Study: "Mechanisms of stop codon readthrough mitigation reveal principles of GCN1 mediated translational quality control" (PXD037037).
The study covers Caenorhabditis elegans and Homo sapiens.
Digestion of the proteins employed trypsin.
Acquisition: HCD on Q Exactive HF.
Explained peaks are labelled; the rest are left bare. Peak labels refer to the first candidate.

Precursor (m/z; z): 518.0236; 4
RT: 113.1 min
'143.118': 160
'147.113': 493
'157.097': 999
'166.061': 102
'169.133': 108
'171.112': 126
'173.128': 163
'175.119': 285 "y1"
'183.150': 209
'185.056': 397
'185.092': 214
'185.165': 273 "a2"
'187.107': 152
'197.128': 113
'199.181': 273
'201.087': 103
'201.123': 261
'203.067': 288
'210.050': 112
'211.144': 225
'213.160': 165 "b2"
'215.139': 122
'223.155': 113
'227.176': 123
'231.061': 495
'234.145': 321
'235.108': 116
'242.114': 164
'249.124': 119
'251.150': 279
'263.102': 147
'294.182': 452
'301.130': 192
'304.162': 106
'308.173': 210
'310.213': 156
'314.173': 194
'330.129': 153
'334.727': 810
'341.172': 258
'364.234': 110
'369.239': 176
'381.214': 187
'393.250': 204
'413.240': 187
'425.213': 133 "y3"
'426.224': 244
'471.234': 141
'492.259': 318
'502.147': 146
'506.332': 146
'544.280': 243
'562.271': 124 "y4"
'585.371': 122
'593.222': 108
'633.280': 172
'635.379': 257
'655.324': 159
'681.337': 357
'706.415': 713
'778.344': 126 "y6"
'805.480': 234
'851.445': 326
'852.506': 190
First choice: VLLHPLVIMQM[Oxidation]SEHYSR
Confidence in the match: 0.60
Other candidates: VLLHPLVIM[Oxidation]QMSEHYSR (prob. 0.30)
Protein: COP9 signalosome complex subunit 6 (csn-6, Q95PZ0); Species: Caenorhabditis elegans